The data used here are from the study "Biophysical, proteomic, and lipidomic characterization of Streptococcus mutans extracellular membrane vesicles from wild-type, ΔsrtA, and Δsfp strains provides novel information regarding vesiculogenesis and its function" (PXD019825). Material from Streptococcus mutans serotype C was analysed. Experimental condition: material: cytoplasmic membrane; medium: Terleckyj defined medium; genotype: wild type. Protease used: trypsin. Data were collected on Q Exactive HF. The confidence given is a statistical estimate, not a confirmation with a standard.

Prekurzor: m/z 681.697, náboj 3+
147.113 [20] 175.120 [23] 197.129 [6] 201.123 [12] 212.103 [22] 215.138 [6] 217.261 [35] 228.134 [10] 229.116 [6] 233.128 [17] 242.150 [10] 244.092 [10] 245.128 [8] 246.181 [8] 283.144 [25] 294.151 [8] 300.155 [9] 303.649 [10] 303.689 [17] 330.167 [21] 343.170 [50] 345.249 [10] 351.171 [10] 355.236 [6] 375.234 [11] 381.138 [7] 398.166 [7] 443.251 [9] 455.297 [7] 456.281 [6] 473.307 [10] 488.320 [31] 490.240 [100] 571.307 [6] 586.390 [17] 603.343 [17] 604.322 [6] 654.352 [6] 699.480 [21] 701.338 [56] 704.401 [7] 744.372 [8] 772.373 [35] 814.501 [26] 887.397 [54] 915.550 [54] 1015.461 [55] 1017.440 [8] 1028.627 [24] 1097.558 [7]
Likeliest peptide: RADFPNADQLTDLLQVVK
Confidence in the match: 90%
PTMs: none
Molecular formula: C90H147N25O29
Measured neutral mass: 2042.069 Da
Peaks accounted for:
147.113	y1
246.181	y2
345.249	y3
473.307	y4
586.390	y5
699.480	y6
814.501	y7
915.550	y8
1028.627	y9
343.170	b3
490.240	b4
294.151	b5^2
701.338	b6
351.171	b6^2
772.373	b7
887.397	b8
1015.461	b9
455.297	y4-H2O
456.281	y4-NH3
197.129	int(LT-H2O)
201.123	int(DL-CO)
212.103	int(PN)
215.138	int(LT)
228.134	int(QV)
229.116	int(DL)
242.150	int(QL)
244.092	int(DQ)
245.128	int(FP)
330.167	int(LTD)
355.236	int(LLQ)
398.166	int(PNAD)
443.251	int(LTDL)